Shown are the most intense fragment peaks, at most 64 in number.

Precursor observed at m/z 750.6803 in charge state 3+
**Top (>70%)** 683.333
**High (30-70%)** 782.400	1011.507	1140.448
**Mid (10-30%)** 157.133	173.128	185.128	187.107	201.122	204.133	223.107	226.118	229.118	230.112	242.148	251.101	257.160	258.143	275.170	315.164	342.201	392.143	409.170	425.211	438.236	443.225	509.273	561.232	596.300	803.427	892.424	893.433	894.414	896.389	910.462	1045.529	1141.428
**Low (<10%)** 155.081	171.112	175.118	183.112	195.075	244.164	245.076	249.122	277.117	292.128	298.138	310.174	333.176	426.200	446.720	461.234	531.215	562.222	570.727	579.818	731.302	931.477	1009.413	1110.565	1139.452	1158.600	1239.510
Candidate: MDKN(deam)ASTFEDVTQVSSAYQK (0.90)
Formula: C95H148N24O37S; Monoisotopic mass: 2249.0158 Da; Bonds covered: 11 of 19; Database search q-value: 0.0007; Protein's organism: Macaca mulatta
Annotated peaks: 173.128 internal-VT-CO, 183.112 internal-VT-H2O, 187.107 internal-VS, 201.122 internal-VT, 230.112 internal-TQ, 245.076 internal-ED, 249.122 internal-TF, 257.160 y2-H2O, 258.143 y2-NH3, 275.170 y2, 277.117 internal-FE, 292.128 internal-YQ, 315.164 internal-KN(deam)A, 392.143 internal-FED, 409.170 internal-SSAY, 438.236 y3, 509.273 y4, 561.232 b5, 562.222 b10-NH3++, 570.727 b10++, 596.300 y5, 683.333 y6, 731.302 b7-H2O, 782.400 y7, 893.433 y8-NH3, 896.389 b8, 910.462 y8, 1011.507 y9, 1110.565 y10, 1140.448 b10, 1239.510 b11

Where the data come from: The study's record names Macaca mulatta and Rattus norvegicus. Sample details: material: dorsolateral prefrontal cortex; time: 19.5 years of age; age group: aged, low tau phosphorylation; extract: heat-stable fraction, total lysate (unenriched). Protein digestion was performed with trypsin. The instrument used was Q Exactive.